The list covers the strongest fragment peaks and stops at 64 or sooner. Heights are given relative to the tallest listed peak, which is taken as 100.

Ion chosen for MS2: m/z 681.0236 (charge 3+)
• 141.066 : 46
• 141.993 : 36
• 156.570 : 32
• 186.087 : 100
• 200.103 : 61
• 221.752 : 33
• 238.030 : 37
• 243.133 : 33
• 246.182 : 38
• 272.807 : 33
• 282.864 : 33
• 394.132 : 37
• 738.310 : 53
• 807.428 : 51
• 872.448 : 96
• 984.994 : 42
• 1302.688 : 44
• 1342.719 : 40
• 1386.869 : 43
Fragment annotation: 186.087 (b2) | 246.182 (y2) | 807.428 (y15²⁺)
Best match: ANLEAQIAEAEERGELAVK
Est. probability: 60%
Close rivals: none
Precursor neutral mass: 2040.049 Da

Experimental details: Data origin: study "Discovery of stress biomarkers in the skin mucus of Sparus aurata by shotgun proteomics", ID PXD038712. Sample from Sparus aurata. Recorded for this sample: material: skin mucus; treatment: hypoxia. The proteins had been digested by trypsin. Measured on Q Exactive.